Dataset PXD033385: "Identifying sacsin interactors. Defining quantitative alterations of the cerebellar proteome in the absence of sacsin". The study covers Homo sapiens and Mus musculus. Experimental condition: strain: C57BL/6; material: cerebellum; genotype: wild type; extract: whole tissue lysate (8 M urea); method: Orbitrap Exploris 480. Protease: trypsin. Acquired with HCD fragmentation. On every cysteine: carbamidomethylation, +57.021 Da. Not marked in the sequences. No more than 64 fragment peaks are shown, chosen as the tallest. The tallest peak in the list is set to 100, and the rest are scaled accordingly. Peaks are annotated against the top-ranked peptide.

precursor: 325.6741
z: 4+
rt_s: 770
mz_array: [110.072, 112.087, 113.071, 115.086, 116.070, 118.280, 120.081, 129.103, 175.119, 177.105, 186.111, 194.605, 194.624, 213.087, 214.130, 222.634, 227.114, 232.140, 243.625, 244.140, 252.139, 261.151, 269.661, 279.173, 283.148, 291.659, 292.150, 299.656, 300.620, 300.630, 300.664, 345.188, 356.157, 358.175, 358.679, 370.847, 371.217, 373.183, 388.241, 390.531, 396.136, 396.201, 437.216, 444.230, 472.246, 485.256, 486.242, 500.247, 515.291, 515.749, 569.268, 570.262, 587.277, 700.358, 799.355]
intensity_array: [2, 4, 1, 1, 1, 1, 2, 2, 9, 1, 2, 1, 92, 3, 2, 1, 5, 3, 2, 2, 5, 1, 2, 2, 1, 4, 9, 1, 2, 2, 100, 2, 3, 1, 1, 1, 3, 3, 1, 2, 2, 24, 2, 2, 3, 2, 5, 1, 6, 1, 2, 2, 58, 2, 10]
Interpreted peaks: y1 +R 175.12, y3 +GR 388.24, y3++ 194.62, y4++ +D 252.14, y5++ +P 300.66, y6++ +D 358.18, y10+++ 396.20, b6 700.36, y3-NH3 371.22, y3-NH3++ 186.11, y4-H2O 485.26, y4-NH3 486.24, y4-NH3++ 243.63, y5-H2O++ 291.66, y5-NH3++ 292.15, int(DP) 213.09, int(GR) 214.13, int(SR) 244.14, int(SRE) 373.18, int(REVD) 500.25, imm. R-NH3 112.09
Candidate peptides:
1. ISREVDPDGRR: 99%
Modifications: none; Calculated mass: 1298.6691 Da; Mass error: -1.4 ppm; Bond coverage: 6 of 10; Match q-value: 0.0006